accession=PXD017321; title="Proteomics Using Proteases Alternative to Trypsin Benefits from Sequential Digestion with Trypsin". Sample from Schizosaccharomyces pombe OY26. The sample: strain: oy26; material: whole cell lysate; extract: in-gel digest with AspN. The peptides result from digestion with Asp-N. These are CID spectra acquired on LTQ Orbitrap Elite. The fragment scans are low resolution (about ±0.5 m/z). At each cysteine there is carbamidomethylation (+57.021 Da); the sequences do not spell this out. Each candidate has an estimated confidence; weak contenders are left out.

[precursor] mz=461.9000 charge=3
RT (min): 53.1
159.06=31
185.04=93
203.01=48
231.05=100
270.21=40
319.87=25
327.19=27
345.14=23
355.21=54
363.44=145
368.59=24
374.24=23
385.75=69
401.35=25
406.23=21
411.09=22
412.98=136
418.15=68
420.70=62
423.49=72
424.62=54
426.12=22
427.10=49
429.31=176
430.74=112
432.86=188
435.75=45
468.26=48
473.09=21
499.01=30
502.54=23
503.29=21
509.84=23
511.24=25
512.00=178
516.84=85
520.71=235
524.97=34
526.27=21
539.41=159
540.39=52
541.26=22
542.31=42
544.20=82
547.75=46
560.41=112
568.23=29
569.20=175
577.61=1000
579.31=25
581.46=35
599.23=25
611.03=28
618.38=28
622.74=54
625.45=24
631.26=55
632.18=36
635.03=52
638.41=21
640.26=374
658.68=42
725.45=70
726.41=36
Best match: DDNQSVSVALAHK (99%)
Modified residues: none
Chemical formula: C57H94N18O22
Precursor mass error: -0.6 ppm
Intensity explained: 41%
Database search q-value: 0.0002
Interpreted peaks:
  231.05 b2+
  345.14 b3+
  355.21 y3+
  363.44 y7++
  412.98 y8++
  468.26 y4+
  473.09 b4+
  520.71 y10++
  539.41 y5+
  540.39 y5+ isotope
  577.61 y11++
  638.41 y6+
  725.45 y7+
  726.41 y7+ isotope